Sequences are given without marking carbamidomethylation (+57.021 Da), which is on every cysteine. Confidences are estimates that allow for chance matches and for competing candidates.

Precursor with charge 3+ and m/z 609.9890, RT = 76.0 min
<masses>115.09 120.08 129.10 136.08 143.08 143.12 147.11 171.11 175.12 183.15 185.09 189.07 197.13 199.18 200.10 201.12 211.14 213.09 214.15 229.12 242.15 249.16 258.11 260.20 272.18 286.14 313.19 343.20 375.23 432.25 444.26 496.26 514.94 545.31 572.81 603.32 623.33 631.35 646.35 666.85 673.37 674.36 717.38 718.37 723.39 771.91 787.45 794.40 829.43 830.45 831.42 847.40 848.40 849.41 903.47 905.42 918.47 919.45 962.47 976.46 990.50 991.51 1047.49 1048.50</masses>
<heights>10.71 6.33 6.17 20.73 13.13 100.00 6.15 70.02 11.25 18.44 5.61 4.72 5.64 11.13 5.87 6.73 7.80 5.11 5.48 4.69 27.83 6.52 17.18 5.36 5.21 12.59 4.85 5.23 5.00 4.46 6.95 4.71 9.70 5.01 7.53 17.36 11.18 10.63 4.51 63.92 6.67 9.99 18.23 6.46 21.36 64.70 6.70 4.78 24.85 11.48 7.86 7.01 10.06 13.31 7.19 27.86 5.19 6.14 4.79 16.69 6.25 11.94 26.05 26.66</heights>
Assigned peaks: {"175.12": "y1", "572.81": "y10^2", "623.33": "y11^2", "666.85": "y12^2", "723.39": "y13^2", "771.91": "y14^2", "514.94": "y14^3", "829.43": "y15^2", "171.11": "b2", "286.14": "b3", "143.12": "a2", "183.15": "PI-CO internal", "185.09": "DP-CO internal", "201.12": "IS internal", "211.14": "PI internal", "213.09": "DP internal", "229.12": "LD internal"}
Candidate: GLDPISTGQLSRDEIAR - confident
Mods: none
Chemical formula: C76H130N24O28
Calculated mass: 1826.9486 Da
Intensity explained: 49%
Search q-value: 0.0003
Order not shown by the fragments: G1-L2, G8-A16
Further peaks fit a co-eluting peptide: AVAAGMNPMDLK, charge 2, m/z 609.30; its peaks: y1 147.11, b3 242.15, y2 260.20, b4 313.19, y5 603.32, y7 848.40, y8 905.42, y9 976.46, y10 1047.49

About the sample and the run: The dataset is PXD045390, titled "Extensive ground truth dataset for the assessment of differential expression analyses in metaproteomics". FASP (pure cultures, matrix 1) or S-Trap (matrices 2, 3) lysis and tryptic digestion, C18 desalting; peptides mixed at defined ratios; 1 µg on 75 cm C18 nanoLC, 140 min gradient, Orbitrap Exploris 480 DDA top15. The sample was digested using trypsin. The peptide ions were fragmented by HCD; the mass spectrometer was Orbitrap Exploris 480.